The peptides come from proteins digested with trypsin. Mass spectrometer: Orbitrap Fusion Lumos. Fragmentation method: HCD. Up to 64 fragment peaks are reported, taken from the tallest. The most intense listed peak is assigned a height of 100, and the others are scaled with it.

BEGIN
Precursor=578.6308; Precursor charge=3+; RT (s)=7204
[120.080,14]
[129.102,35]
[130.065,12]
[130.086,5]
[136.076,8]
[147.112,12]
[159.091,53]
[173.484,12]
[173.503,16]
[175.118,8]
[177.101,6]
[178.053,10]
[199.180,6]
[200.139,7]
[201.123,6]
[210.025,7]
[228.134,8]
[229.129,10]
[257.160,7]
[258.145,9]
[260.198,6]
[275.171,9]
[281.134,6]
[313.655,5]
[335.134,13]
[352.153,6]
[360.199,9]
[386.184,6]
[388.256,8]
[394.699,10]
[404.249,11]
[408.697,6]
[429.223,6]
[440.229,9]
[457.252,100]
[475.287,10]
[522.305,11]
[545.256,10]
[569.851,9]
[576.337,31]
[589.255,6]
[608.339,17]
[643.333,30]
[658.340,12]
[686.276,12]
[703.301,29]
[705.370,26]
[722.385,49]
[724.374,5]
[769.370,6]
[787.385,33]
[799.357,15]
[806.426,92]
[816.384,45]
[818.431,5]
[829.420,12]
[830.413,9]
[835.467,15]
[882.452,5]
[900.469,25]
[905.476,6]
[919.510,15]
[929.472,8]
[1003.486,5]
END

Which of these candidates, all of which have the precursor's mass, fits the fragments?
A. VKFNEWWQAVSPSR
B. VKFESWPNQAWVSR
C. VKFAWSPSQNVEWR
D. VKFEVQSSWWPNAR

The answer is D. b and y ions that find a matching peak: 1 for A, 1 for B, 2 for C and 9 for D.

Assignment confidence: confident
Fragment annotation:
y1+ 175.12
y3+ 360.20
y4+ 457.25
y4++ 229.13
y5+ 643.33
y6+ 829.42
y8+ 1003.49
b7+ 818.43
b8+ 905.48
y4-NH3+ 440.23
y5-NH3++ 313.66
immonium F 120.08
immonium W 159.09
Probably mixed in: KNWC(+57.02)NLITETAGSLK/3 at m/z 578.97, with y1+ 147.11, y2+ 260.20, y4+ 404.25, b3+ 429.22, y5+ 475.29, y6+ 576.34, b4+ 589.26, b5+ 703.30, y8+ 806.43, b6+ 816.38, y9+ 919.51, b7+ 929.47